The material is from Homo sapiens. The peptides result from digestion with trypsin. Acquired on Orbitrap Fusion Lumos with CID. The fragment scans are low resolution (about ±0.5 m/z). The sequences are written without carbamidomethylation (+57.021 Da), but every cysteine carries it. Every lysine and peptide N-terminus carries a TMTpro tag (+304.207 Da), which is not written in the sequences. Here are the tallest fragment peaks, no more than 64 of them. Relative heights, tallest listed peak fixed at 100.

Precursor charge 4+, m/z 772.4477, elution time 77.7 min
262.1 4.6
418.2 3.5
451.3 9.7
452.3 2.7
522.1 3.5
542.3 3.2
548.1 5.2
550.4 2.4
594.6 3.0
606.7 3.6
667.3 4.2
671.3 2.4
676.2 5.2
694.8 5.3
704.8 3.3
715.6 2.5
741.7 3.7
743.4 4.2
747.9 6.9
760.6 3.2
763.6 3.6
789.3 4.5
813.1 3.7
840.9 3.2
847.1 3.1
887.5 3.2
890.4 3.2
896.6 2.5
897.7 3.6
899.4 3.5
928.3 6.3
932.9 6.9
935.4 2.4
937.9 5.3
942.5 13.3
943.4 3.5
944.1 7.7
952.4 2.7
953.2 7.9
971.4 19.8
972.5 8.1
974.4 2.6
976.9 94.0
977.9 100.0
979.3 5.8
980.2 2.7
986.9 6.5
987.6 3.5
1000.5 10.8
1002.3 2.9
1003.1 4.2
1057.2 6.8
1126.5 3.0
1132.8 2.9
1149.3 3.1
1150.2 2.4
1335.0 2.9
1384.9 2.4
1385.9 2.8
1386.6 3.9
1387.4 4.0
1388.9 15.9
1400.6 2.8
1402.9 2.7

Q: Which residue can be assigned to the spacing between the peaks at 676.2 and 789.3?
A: Gap of 113.1 observed, consistent with residue mass 113.1 for leucine or isoleucine (L/I).

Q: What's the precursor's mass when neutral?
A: Using (m/z − 1.00728) × 4, the mass is 3085.762 Da.

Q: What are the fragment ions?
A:
262.1  y(2)
952.4  y(5)
887.5  y(9)^2
944.1  y(10)^2
1000.5  y(11)^2
1057.2  y(12)^2
418.2  b(1)
676.2  b(4)
789.3  b(5)
974.4  b(7)
937.9  b(12)^2
942.5  b(17)^3
971.4  b(18)^3

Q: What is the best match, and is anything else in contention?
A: LNSGLGQLILKEEMEKESR, confident

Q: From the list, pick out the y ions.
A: y2, y5, y9, y10, y11 and y12.

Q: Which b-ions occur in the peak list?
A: b1, b4, b5, b7, b12, b17 and b18.

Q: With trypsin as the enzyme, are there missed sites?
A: Missed after K11 and K16; count 2.